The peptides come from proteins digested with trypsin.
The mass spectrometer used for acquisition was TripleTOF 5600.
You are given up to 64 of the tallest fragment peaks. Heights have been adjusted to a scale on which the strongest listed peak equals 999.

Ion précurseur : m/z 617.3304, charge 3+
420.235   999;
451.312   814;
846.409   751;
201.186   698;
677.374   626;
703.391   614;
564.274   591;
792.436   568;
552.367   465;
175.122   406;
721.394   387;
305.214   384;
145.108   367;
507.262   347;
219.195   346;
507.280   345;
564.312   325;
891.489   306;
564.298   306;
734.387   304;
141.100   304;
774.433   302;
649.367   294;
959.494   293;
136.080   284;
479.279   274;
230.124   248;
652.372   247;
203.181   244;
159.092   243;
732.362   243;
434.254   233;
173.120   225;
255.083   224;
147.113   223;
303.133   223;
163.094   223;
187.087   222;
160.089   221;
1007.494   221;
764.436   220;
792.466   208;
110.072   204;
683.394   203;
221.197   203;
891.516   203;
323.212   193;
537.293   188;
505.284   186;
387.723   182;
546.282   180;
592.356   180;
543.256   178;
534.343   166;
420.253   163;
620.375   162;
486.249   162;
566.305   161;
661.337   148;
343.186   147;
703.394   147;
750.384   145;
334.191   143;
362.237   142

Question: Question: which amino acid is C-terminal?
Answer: Arginine [R].

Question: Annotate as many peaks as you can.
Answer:
| m/z | ion |
|---|---|
| 175.122 | y1 |
| 305.214 | whole tag |
| 420.235 | b1 |
| 479.279 | a2 |
| 507.280 | b2 |
| 543.256 | y5-NH3 |
| 592.356 | a3 |
| 661.337 | y6 |
| 703.394 | b4-H2O |
| 721.394 | b4 |
| 732.362 | y7 |
| 774.433 | b5-H2O |
| 792.436 | b5 |
| 846.409 | y8 |
| 891.516 | b6 |
| 959.494 | y9 |

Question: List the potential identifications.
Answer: {"[iTRAQ8plex]-DSLTAVINATQAADR": "99%"}

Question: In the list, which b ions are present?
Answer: b1, b2, b4, b5 and b6.